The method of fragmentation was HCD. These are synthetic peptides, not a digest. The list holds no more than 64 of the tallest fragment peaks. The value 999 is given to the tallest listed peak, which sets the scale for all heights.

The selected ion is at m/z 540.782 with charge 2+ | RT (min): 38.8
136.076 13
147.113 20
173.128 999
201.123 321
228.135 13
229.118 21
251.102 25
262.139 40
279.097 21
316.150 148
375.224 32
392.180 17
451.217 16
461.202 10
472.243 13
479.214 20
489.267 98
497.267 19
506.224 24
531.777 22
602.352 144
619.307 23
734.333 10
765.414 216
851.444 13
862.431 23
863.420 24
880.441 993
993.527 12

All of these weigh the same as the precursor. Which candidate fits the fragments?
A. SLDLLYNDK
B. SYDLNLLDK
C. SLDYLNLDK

The peptide is SLDYLNLDK (C).

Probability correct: 99%
Fragment assignments:
m/z 147.113: y1
m/z 262.139: y2
m/z 375.224: y3
m/z 489.267: y4
m/z 602.352: y5
m/z 765.414: y6
m/z 880.441: y7
m/z 993.527: y8
m/z 497.267: y8++
m/z 201.123: b2
m/z 316.150: b3
m/z 479.214: b4
m/z 472.243: y4-NH3
m/z 862.431: y7-H2O
m/z 863.420: y7-NH3
m/z 461.202: b4-H2O
m/z 173.128: a2
m/z 451.217: a4
m/z 531.777: p-H2O++
m/z 228.135: int(LN)
m/z 229.118: int(LD)
m/z 251.102: int(DY-CO)
m/z 279.097: int(DY)
m/z 392.180: int(LDY)
m/z 506.224: int(DYLN)
m/z 136.076: Imm-Y